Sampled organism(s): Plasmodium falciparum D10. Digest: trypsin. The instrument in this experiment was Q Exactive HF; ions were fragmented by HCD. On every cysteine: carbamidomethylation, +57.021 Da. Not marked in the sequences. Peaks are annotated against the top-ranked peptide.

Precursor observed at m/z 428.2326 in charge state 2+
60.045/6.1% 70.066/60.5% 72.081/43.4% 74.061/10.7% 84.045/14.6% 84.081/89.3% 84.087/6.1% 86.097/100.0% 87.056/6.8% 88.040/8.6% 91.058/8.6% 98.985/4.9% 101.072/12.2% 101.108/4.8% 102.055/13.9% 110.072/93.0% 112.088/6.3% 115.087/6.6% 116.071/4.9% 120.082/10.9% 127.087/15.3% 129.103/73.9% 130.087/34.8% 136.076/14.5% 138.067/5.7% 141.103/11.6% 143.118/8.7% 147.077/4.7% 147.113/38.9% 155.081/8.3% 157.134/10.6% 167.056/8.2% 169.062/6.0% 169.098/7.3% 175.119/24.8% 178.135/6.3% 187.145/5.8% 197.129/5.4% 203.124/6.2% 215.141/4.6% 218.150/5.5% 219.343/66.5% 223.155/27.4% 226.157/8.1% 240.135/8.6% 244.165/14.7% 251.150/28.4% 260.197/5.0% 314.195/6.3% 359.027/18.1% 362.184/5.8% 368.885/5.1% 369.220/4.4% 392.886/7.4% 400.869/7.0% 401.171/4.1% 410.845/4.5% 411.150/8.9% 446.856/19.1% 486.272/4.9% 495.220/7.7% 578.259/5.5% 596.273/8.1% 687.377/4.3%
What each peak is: 147.113 (y1); 260.197 (y2); 251.150 (b2); 495.220 (b4); 596.273 (b5); 129.103 (y1-H2O); 130.087 (y1-NH3); 362.184 (b3-H2O); 578.259 (b5-H2O); 223.155 (a2); 74.061 (imm T); 84.045 (imm E-H2O); 84.081 (imm K-NH3); 86.097 (imm L/I); 88.040 (imm D); 101.108 (imm K); 102.055 (imm E); 110.072 (imm H)
Possible sequences:
  HIEDTLK - 90%
Modified residues: none; Formula: C37H62N10O13; Mass error: +1.0 ppm; Intensity explained: 52%; Bond coverage: 4 of 6; Protein: Elongation factor 1-gamma, putative (PF3D7_1338300, A0A5K1K967); Protein positions: 123-129; Species: Plasmodium falciparum; Order not shown by the fragments: H1-I2, E3-D4